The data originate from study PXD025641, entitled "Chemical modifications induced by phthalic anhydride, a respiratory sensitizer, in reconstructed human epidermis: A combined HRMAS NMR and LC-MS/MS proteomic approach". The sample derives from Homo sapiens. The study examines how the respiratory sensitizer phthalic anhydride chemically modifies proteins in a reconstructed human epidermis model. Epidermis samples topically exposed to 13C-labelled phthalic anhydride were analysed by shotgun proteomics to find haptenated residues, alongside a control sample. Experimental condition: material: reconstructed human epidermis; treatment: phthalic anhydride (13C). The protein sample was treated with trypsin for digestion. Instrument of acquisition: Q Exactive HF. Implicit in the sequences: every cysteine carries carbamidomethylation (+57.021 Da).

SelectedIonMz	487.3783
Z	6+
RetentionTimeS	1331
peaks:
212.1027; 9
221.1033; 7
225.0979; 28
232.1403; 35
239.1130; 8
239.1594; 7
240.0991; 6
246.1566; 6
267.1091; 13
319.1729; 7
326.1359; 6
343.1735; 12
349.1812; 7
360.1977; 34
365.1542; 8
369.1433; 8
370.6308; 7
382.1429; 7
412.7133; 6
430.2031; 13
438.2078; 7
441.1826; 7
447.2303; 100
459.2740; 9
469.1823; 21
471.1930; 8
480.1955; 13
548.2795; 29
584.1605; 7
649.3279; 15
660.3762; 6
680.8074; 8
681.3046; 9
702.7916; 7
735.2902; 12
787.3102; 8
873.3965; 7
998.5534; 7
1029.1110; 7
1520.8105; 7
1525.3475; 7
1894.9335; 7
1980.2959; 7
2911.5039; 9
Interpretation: (-17.03)-QGYHHEHSVDSSGHSGSHHSHTTSQGR (90%)
Modifications: cyclisation to pyroglutamate on the N-terminus | Molecular formula: C118H167N45O44 | Calculated monoisotopic mass: 2918.2214 Da | Error: +1.6 ppm | Bonds covered: 9 of 26 | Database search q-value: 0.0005 | Source protein: Filaggrin (FLG, P20930)
Labelled peaks: y2 +GR (232.1403), y3 +Q (360.1977), y4 +S (447.2303), y5 +T (548.2795), y6 +T (649.3279), b4 (469.1823), b6 +HE (735.2902), b8^2 +HS (480.1955), b13^2 (702.7916), y3-NH3 (343.1735), y4-NH3 (430.2031), y13-H2O^2 (680.8074), y13-NH3^2 (681.3046), b8-H2O^2 (471.1930), internal-HT-H2O (221.1033), internal-HS (225.0979), internal-HT (239.1130), internal-HE (267.1091)